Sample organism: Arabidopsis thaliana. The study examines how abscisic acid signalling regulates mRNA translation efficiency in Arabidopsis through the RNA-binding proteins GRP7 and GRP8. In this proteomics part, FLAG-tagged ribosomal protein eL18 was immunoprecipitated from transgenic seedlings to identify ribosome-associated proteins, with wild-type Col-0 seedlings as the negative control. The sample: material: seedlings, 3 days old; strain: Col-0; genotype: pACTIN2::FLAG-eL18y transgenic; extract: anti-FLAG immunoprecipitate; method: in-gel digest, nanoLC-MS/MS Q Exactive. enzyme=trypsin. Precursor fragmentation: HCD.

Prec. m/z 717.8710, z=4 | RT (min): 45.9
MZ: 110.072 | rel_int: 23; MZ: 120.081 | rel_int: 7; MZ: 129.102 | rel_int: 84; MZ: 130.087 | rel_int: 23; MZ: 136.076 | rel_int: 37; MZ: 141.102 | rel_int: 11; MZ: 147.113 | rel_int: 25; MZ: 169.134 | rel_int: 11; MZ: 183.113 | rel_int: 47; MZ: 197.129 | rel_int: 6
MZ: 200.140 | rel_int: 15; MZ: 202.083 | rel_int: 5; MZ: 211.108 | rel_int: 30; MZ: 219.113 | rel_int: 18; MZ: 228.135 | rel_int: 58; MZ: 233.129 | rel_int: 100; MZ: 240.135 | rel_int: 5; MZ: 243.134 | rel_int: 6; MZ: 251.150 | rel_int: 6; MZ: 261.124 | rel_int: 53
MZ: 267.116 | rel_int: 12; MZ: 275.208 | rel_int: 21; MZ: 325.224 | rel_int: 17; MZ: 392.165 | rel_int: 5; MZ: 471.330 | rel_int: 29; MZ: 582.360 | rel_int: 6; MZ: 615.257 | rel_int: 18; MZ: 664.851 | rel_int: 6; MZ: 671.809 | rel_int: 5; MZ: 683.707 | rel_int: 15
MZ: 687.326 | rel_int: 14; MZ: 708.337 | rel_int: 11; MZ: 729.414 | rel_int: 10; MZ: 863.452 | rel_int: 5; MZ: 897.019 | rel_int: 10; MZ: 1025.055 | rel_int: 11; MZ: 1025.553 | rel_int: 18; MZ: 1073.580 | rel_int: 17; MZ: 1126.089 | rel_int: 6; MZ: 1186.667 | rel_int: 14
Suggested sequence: INPYMSNPC[Carbamidomethyl]HIELILSEKEEPVKK, probability 0.90
PTMs: carbamidomethylation on C9 | Chemical formula: C127H206N32O39S2 | Theoretical neutral mass: 2867.4561 Da | Precursor mass error: -0.4 ppm | Cleavages seen: 8 of 23 | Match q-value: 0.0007 | Observed mass: 2867.455 Da | Order taken from the database: I1-N2, P3-N7, P8-I14, S16-K18, P21-V22
Peak annotations: imm H 110.07 | y1-H2O 129.10 | y1-NH3 130.09 | imm Y 136.08 | y1 147.11 | int. PV-CO 169.13 | int. PV 197.13 | a2 200.14 | int. SN 202.08 | b2-NH3 211.11 | b2 228.14 | int. PY-CO 233.13 | int. IE 243.13 | int. HI 251.15 | int. PY 261.12 | y2 275.21 | int. PVK 325.22 | int. PYM 392.17 | y4 471.33 | y5-H2O 582.36 | y17+++ 683.71 | y6 729.41 | y17++ 1025.06 | y17++ isotope 1025.55 | y9 1073.58 | y10 1186.67